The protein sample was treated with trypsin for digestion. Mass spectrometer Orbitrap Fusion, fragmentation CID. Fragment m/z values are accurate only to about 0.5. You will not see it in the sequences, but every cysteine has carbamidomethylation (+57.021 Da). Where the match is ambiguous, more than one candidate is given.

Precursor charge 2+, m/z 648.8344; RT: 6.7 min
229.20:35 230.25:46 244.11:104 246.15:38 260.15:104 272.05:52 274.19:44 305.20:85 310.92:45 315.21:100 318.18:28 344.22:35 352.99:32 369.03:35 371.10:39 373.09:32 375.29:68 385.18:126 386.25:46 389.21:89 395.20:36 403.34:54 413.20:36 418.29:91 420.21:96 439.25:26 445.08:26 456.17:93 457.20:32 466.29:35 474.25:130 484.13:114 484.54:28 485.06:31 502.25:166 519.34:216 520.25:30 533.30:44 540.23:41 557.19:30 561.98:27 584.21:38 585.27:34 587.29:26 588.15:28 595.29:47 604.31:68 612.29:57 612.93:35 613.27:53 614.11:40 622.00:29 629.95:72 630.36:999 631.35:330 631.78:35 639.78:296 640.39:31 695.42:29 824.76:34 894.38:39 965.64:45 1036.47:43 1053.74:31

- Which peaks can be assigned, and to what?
  244.11 -> y2 | 315.21 -> y3 | 456.17 -> b4 | 584.21 -> b5 | 639.78 -> precursor-H2O(2+) | 894.38 -> b8-NH3 | 1036.47 -> b10-NH3

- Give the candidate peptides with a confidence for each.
  QAQQQQQAAAPK
Estimated probability: 99%